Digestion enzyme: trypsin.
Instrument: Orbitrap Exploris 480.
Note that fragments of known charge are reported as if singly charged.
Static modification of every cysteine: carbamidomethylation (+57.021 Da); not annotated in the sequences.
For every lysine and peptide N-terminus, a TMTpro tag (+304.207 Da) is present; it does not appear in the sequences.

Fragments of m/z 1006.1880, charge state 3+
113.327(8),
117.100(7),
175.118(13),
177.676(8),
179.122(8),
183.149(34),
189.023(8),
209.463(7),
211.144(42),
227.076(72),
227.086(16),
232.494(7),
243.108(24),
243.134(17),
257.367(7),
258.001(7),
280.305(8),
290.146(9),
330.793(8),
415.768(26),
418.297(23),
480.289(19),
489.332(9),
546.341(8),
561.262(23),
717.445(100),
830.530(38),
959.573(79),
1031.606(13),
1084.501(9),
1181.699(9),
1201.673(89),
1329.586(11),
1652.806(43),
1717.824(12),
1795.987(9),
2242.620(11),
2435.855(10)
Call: LALDLEANGVPIIGTSPDM[+15.9949]IDAAEDR
Confidence in the match: highly likely
Calculated mass: 3015.5395 Da
Precursor error: +0.9 ppm
Observed mass: 3015.542 Da
Assignments:
175.118,y1
183.149,internal PI-CO
211.144,internal PI
243.108,internal ANG
243.134,internal LE
290.146,y2
418.297,b1
489.332,b2
561.262,y5
717.445,b4
830.530,b5
959.573,b6
1201.673,b9
1329.586,y13-CH4SO
1652.806,y16-CH4SO